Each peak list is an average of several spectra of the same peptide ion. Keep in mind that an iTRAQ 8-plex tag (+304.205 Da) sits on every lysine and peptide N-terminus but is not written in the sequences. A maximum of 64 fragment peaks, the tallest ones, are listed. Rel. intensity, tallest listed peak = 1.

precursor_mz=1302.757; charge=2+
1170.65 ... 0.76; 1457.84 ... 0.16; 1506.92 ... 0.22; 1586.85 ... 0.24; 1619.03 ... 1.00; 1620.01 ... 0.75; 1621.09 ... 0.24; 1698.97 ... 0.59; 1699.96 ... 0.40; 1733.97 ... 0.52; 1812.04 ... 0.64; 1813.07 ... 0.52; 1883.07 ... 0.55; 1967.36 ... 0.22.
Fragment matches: 1619.03 y13+, 1733.97 y14+ +D, 1170.65 b9+, 1698.97 b14+, 1812.04 b15+ +L, 1883.07 b16+ +A, 1620.01 y13+ isotope, 1699.96 b14+ isotope, 1813.07 b15+ isotope
Possible peptides:
1. DAPALVDLATGQEILATGIK	probable, 90%
Modified residues: only the fixed ones
Formula: C102[13C]14H198N28[15N]2O36
Theoretical neutral mass: 2603.4995 Da
Intensity explained: 84%
Cleavages seen: 6 of 19

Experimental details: Species: Arabidopsis thaliana. Fragmented by CID. Fragments were measured at unit resolution, so match them within 0.5 m/z.